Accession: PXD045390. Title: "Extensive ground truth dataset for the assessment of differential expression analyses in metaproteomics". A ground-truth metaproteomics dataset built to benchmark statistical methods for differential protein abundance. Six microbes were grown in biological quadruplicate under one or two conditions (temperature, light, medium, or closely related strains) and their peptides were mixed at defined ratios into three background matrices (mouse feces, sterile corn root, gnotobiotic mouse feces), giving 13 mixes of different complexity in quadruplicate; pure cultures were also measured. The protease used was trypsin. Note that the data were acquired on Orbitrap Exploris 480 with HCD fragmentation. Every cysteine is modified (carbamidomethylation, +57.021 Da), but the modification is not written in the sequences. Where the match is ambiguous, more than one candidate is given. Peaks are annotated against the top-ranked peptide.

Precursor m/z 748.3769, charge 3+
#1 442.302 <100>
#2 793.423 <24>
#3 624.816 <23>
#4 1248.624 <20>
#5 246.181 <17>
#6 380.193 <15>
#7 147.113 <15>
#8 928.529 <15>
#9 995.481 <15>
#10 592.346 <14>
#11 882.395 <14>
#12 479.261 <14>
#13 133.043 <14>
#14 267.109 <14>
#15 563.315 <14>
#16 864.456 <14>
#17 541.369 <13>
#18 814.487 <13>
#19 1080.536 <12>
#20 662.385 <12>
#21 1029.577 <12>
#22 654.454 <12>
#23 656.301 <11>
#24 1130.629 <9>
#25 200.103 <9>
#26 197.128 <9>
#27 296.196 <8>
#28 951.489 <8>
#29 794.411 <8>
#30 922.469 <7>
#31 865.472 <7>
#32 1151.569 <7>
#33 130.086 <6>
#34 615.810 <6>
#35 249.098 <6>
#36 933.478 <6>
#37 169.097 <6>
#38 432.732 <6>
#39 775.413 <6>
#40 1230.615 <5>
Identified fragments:
  563.315 y5
  662.385 y6
  793.423 y7
  922.469 y8
  1080.536 y10
  1151.569 y11
  1248.624 y12
  624.816 y12++
  794.411 y15++
  200.103 b2
  656.301 b6
  882.395 b8
  995.481 b9
  775.413 y7-H2O
  1230.615 y12-H2O
  615.810 y12-H2O++
Best candidate: AQVQNDPEIPAGTEMVSTTVR
Probability correct: 0.90
Mods: none
Chemical formula: C93H155N27O35S
Precursor error: +8.4 ppm
Intensity explained: 35%
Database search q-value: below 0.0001
Neutral mass: 2242.109 Da
Order not shown by the fragments: A1-Q2, V3-D6, P7-E8, G12-T13, S17-R21
Apparently also in the isolation window: EHLVISNASCTTNCLVPVVK (3+), giving y1 147.113, y2 246.181, b2 267.109, b3 380.193, y4 442.302, b4 479.261, y5 541.369, b5 592.346, y6 654.454, y7 814.487, b8 864.456, y8 928.529, b9 951.489, y9 1029.577, y10 1130.629